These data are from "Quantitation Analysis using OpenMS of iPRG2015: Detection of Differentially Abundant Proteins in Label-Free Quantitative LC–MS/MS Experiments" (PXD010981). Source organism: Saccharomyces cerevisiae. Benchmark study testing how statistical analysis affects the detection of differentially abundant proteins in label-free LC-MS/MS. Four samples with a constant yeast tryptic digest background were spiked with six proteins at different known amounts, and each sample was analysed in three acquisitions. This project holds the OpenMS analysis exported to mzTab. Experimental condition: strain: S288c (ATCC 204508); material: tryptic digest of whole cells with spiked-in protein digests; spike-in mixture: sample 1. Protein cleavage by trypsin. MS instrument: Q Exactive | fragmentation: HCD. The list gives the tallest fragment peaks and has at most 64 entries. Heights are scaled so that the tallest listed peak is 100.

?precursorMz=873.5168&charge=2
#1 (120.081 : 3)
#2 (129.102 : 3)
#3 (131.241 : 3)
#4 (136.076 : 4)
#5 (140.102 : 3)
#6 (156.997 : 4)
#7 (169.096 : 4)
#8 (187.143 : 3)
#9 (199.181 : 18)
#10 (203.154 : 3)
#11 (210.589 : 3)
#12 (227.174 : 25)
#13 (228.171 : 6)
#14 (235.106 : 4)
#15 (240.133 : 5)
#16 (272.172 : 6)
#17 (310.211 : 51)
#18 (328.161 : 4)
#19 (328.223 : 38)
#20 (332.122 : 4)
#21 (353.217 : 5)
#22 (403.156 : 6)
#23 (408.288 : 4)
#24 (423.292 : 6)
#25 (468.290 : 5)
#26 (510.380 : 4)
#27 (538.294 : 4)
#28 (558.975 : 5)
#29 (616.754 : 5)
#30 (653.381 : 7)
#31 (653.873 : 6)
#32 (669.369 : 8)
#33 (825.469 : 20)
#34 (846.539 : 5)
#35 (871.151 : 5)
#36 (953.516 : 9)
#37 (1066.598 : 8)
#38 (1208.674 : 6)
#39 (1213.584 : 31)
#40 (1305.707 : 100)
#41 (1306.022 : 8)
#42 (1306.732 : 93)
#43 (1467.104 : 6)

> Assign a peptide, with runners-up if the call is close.
IITIPAALQGVSNPVPR
Posterior probability: 0.99

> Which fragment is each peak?
272.172 is y2; 468.290 is y4; 669.369 is y6; 825.469 is y8; 953.516 is y9; 1066.598 is y10; 1208.674 is y12; 1305.707 is y13; 227.174 is b2; 328.223 is b3; 310.211 is b3-H2O; 423.292 is b4-H2O; 199.181 is a2; 169.096 is internal PA; 240.133 is internal PAA; 353.217 is internal IPAA

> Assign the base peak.
The peak at m/z 1305.707 belongs to y13, i.e. the last 13 residues (PAALQGVSNPVPR), charge 1+.

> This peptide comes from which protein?
DNA polymerase epsilon catalytic subunit A (POL2, P21951), residues 1157 to 1173.

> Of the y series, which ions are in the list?
y2, y4, y6, y8, y9, y10, y12 and y13.